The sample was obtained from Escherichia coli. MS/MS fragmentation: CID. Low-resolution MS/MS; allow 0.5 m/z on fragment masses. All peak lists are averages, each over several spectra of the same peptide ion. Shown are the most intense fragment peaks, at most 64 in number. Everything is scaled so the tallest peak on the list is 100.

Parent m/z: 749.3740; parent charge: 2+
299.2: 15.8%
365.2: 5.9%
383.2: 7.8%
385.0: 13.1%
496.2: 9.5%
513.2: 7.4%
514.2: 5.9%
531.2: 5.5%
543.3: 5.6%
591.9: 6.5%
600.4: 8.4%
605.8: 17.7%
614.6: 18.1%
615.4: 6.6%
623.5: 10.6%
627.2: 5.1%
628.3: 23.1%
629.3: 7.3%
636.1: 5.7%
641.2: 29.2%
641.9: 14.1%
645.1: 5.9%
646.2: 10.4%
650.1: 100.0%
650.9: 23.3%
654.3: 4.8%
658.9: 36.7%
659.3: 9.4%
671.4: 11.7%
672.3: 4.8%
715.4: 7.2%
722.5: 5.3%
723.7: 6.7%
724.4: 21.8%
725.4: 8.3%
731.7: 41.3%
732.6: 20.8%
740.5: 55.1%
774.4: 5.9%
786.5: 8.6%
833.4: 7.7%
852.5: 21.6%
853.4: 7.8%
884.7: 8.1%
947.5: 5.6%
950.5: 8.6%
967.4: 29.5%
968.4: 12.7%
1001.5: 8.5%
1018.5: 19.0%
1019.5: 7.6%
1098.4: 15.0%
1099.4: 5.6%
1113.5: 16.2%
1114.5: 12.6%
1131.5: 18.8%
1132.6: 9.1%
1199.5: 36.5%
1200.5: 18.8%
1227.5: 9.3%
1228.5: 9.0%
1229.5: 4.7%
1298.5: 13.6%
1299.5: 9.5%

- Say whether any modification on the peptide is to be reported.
  Nope.

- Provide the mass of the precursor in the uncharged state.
  It comes to 1496.733 Da, via (m/z − 1.00728) × 2.

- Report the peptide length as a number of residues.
  Its length is 13 residues.

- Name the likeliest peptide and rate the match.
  {"QAVTMDKPFLNAY": "99%"}

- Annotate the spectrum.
  650.1 y11²⁺
740.5 p-H2O²⁺
658.9 b12²⁺
1199.5 y10
967.4 y8
628.3 b6-H2O
724.4 y6
852.5 y7
1018.5 b9
1131.5 b10
1200.5 y10 isotope
1113.5 b10-H2O
299.2 b3
1098.4 y9
1298.5 y11
968.4 y8 isotope
623.5 b11²⁺
646.2 b6
1299.5 y11 isotope
1227.5 b11-H2O
1132.6 b10 isotope
1001.5 b9-NH3
600.4 y10²⁺
725.4 y6 isotope
383.2 b4-NH3
1019.5 b9 isotope
513.2 b5-H2O
774.4 b7
1099.4 y9 isotope
531.2 b5
627.2 y5